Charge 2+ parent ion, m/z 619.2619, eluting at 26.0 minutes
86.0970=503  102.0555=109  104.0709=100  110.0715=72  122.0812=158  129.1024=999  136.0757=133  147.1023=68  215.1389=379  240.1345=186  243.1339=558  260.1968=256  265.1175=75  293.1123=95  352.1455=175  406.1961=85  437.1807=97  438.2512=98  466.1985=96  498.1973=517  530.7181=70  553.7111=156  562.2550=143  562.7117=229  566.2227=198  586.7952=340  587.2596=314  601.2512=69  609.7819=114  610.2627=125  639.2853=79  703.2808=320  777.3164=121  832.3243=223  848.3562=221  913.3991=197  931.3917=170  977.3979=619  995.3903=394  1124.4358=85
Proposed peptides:
#1 IEYEHERDM(ox): 99%
PTMs: oxidation on M9 | Formula: C51H76N14O20S | Calculated monoisotopic mass: 1236.5081 Da | Precursor mass error: +0.9 ppm | Explained intensity: 54% | Bonds covered: 6 of 8 | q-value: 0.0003 | Protein match: U1 small nuclear ribonucleoprotein 70 kDa (SNRNP70, P08621) | Position in protein: 149-157 | Taxon: Homo sapiens | Order not fixed by the main ion series: R7-M9
Interpreted peaks: y3 437.18, y4 566.22, y5 703.28, y5 2+ 352.15, y6 832.32, y7 995.39, y7 2+ 498.20, y8 1124.44, b2 243.13, b3 406.20, y5-CH4SO 639.29, y7-CH4SO 931.39, y7-CH4SO 2+ 466.20, y8-H2O 2+ 553.71, a2 215.14, precursor-CH4SO 2+ 587.26, int. EY-CO 265.12, int. EY 293.11, imm(L/I) 86.10, imm(E) 102.06, imm(H) 110.07, imm(Y) 136.08

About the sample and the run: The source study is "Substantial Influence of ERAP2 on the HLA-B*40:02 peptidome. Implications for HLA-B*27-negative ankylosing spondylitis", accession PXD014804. The sample was prepared from Homo sapiens. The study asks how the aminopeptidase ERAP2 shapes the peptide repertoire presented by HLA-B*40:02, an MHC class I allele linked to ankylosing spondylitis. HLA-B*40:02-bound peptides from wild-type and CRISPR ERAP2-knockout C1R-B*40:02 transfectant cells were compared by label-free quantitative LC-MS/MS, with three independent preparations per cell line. Recorded for this sample: strain: HMy2.C1R transfected with HLA-B*40:02; material: B lymphoblastoid cells; extract: HLA class I-bound peptides (W6/32 immunoaffinity, acid elution). These peptides were analyzed without prior protease digestion. Fragmentation by HCD; spectra measured on Q Exactive.